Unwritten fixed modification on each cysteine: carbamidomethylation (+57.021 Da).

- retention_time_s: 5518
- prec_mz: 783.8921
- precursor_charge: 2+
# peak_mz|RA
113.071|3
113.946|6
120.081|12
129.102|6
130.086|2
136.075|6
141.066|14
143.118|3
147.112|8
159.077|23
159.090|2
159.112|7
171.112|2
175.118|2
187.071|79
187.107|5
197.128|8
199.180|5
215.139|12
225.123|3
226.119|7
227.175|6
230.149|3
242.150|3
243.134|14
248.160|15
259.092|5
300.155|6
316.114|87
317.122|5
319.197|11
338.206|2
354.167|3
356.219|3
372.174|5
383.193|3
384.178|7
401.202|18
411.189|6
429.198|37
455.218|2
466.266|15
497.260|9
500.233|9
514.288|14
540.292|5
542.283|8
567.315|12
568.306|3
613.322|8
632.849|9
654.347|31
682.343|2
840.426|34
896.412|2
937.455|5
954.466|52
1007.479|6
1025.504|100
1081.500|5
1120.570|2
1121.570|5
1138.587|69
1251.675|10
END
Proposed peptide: GEEILANWSTFATK, probability 0.99
Modifications: none; Chemical formula: C71H107N17O23; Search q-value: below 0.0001; Protein's organism: Escherichia coli; Precursor neutral mass: 1565.770 Da; Residues the ladder does not order: G1-E2
Peak annotations: y1 at 147.112 | y2 at 248.160 | y3 at 319.197 | y4 at 466.266 | y5 at 567.315 | y6 at 654.347 | y7 at 840.426 | y8 at 954.466 | y9 at 1025.504 | y10 at 1138.587 | y11 at 1251.675 | b2 at 187.071 | b3 at 316.114 | b4 at 429.198 | b5 at 542.283 | b6 at 613.322 | y1-H2O at 129.102 | y1-NH3 at 130.086 | y2-H2O at 230.149 | y10-H2O at 1120.570 | y10-NH3 at 1121.570 | y12-NH3(2+) at 682.343 | b4-H2O at 411.189 | b8-NH3 at 896.412 | a2 at 159.077 | a4 at 401.202 | a5 at 514.288 | IL-CO internal at 199.180 | EI-CO internal at 215.139 | EI-H2O internal at 225.123 | IL internal at 227.175 | EI internal at 243.134 | EE internal at 259.092 | EIL-H2O internal at 338.206 | EEI-H2O internal at 354.167 | EIL internal at 356.219 | EEI internal at 372.174 | F immonium at 120.081 | W immonium at 159.090

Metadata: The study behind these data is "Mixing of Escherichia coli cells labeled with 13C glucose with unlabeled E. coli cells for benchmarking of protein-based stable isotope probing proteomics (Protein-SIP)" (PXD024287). Sample organism: Escherichia coli. SDT lysis at 95 °C, FASP tryptic digestion; 400 ng peptides on a C18 precolumn and 50 cm PepMap C18 EASY-Spray column, 140 min gradient, Q Exactive Plus, MS1 resolution 70,000. Sample conditions: strain: K-12; material: cell pellet; medium: M9 minimal medium with glucose. Protease: trypsin. Instrument: Q Exactive Plus; fragmentation: HCD.